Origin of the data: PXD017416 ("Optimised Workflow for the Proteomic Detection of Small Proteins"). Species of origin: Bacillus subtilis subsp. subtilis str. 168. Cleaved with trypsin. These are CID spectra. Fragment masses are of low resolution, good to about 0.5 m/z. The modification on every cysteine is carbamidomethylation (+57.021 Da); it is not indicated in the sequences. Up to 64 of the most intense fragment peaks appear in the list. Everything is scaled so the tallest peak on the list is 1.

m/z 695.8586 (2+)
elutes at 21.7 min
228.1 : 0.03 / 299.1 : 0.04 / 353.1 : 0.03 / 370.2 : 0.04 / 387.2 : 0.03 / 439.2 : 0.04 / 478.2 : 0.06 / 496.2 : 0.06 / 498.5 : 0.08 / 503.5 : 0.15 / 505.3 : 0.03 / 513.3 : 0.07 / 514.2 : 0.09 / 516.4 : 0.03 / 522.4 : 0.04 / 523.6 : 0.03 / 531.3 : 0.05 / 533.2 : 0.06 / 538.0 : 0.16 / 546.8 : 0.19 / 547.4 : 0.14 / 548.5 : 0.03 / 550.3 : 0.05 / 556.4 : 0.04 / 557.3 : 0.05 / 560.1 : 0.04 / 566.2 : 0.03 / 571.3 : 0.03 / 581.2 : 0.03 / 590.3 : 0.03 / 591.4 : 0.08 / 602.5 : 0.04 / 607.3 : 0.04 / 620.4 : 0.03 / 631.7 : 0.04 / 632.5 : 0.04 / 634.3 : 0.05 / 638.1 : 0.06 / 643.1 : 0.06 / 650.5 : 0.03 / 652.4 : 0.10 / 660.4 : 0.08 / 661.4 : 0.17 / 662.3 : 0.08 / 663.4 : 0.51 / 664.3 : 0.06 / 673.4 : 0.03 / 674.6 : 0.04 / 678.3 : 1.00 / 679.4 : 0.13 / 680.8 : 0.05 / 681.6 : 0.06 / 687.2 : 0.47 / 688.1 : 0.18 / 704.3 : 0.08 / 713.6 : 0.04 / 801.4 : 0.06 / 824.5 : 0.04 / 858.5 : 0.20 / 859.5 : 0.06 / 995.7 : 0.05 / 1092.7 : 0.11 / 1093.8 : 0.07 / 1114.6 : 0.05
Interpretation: [Delta:H(2)C(2)]-SGQPHGNPGTATLK
Probability: 55%
Runners-up: none in contention
Precursor neutral mass: 1389.703 Da
Fragment annotation:
mz,ion
1092.7,y11+
546.8,y11++
299.1,b3+
704.3,b7+
538.0,y11-H2O++
1114.6,b12-NH3+
505.3,a5+
858.5,y9+ or b9+
1093.8,y11+ iso1